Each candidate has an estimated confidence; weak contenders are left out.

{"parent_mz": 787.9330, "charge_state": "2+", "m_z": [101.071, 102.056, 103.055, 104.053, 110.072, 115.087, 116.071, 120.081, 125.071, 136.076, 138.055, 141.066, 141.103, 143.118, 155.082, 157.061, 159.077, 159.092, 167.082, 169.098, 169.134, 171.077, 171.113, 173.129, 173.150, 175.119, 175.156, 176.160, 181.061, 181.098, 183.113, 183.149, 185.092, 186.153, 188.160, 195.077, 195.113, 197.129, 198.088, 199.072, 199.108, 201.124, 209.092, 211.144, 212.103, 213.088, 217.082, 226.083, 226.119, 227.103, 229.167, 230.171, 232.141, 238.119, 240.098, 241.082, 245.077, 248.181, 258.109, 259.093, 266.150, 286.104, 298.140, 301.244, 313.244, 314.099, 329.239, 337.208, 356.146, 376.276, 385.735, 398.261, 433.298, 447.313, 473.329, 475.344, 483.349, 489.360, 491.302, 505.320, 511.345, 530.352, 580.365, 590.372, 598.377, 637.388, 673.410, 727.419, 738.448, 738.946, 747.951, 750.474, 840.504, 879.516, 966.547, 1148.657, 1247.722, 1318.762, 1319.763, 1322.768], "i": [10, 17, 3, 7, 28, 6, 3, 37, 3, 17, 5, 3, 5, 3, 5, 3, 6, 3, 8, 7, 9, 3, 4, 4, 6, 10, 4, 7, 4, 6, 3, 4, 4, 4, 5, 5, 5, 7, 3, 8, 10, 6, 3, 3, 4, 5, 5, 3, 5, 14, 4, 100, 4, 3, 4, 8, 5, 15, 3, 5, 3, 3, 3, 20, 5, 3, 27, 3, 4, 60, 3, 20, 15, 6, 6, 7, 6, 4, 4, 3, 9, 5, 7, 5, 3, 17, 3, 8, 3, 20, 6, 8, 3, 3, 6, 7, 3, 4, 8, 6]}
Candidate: [TMT6plex]-VS[Phospho]LSEIGFGK[TMT6plex]
Certainty: secure
Lower-ranked matches: none
Mods: a TMT 6/10/11-plex tag on the N-terminus, phosphorylation on S2 and a TMT 6/10/11-plex tag on K10
Monoisotopic mass: 1573.8523 Da
Error: -0.5 ppm
Intensity explained: 46%
Source protein: Cyclin-dependent kinase 16 (CDK16, Q00536)
Neutral mass: 1573.851 Da
Order not fixed by the main ion series: S2-L3
Fragment matches: 376.276 y1; 433.298 y2; 580.365 y3; 637.388 y4; 750.474 y5; 879.516 y6; 966.547 y7; 329.239 b1; 1148.657 y9-H3PO4; 398.261 b2-H3PO4; 511.345 b3-H3PO4; 598.377 b4-H3PO4; 727.419 b5-H3PO4; 840.504 b6-H3PO4; 301.244 a1; 738.946 precursor-H3PO4^2; 102.056 imm E; 120.081 imm F; 230.171 intact tag

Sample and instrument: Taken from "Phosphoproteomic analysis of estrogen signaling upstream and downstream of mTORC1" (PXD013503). Sample: Homo sapiens. Conditions of this sample: strain: MCF-7; material: cells; mixed conditions: estrogen; estrogen plus rapamycin. Which instrument? Q Exactive.